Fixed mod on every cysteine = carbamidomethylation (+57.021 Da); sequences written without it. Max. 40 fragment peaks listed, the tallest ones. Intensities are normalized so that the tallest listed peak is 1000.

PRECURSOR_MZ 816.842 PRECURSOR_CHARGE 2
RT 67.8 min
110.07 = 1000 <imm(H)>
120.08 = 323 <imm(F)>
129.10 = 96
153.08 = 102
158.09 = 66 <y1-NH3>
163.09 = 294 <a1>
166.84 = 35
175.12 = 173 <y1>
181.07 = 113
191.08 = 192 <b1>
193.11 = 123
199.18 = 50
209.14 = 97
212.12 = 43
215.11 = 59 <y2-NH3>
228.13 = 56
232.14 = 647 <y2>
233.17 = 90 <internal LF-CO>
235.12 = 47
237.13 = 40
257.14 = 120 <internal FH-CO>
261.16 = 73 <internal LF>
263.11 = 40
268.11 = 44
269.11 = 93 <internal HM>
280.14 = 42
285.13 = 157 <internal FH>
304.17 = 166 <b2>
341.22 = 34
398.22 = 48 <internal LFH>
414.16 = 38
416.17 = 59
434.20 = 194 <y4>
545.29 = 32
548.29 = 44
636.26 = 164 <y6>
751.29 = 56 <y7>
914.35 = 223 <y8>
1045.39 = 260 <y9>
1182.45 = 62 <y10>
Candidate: [+43.0058]-FLFHMYDSDSDGR (99%)
Modified residues: carbamylation on the N-terminus; Formula: C71H97N19O24S; Intensity explained: 80%; Backbone bonds with an ion: 10 of 12; Species: Homo sapiens; Measured neutral mass: 1631.669 Da; Stretches of unproven order: S8-D9, S10-D11

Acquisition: organism=Homo sapiens. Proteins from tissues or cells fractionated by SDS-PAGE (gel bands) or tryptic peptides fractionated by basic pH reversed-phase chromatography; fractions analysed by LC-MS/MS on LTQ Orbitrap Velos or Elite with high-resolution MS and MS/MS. Sample details: clinical group: histologically normal; time: adult; material: monocytes; extract: basic reversed-phase peptide fractionation; method: basic reversed-phase fractionation, LTQ Orbitrap Velos; fraction: 16. For digestion, trypsin was used. Which fragmentation method? HCD.